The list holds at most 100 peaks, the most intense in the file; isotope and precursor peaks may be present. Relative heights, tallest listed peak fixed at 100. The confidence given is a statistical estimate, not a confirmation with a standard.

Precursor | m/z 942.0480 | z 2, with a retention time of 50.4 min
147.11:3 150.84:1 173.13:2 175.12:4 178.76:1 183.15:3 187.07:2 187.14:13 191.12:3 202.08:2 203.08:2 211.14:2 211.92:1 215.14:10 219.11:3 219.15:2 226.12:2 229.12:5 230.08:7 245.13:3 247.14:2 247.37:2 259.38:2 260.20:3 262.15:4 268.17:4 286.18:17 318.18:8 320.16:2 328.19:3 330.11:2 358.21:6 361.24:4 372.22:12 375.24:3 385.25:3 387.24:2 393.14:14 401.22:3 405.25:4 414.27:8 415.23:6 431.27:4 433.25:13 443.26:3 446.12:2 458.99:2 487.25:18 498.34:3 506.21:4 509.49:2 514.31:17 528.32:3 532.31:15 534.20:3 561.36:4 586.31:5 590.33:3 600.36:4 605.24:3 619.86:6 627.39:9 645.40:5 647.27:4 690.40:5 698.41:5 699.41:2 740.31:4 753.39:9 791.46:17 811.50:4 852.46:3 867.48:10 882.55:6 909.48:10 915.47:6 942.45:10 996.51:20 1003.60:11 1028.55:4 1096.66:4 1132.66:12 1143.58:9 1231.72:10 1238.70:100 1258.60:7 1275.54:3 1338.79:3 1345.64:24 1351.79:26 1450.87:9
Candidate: TLAFVLPILESLVN[Deamidated]GPAK
Match confidence: 99%
Alternative assignments: n/a
Modified residues: deamidation on N14 | Precursor mass error: -0.1 ppm | Explained intensity: 52% | Backbone bonds with an ion: 12 of 17 | Residues whose order the peaks leave open: T1-L2, P7-I8, E10-S11, G15-A17
Ion assignments:
y1: 147.11
LP-CO internal: 183.15
a2: 187.14
AF-CO internal: 191.12
LP internal: 211.14
b2: 215.14
AF internal: 219.11
FV-CO internal: 219.15
GPA internal: 226.12
FV internal: 247.14
b3-H2O: 268.17
b3: 286.18
AFV internal: 318.18
LVN[Deamidated] internal: 328.19
y4: 372.22
a4: 405.25
b4-H2O: 415.23
LAFV internal: 431.27
b4: 433.25
y5: 487.25
b5-H2O: 514.31
b5: 532.31
y6: 586.31
y12 2+: 619.86
b6-H2O: 627.39
b6: 645.40
y7: 699.41
y9: 915.47
y10: 1028.55
y12: 1238.70
y13: 1351.79
y14: 1450.87

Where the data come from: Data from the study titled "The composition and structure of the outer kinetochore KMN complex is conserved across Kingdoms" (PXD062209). Organism(s): Arabidopsis thaliana. Affinity purification coupled to mass spectrometry in Arabidopsis cell suspension cultures was used to define the composition of the outer kinetochore KMN complex in plants. DSN1, CSM1 (N- and C-terminal GSrhino fusions) and KNL1 (N-terminal fusion) served as baits, each purified in triplicate. Interactors were filtered against a large control AP-MS dataset of non-related baits. Arabidopsis cell cultures expressing GSrhino-tagged baits; GSrhino affinity pull-down, on-bead tryptic digestion; LC-MS/MS on Q Exactive; NSAF-based filtering against a control AP-MS dataset. Sample details: material: cell suspension culture; extract: GSrhino affinity purification, on-bead digest. Protein digestion was performed with trypsin. The experiment used Q Exactive as its mass spectrometer.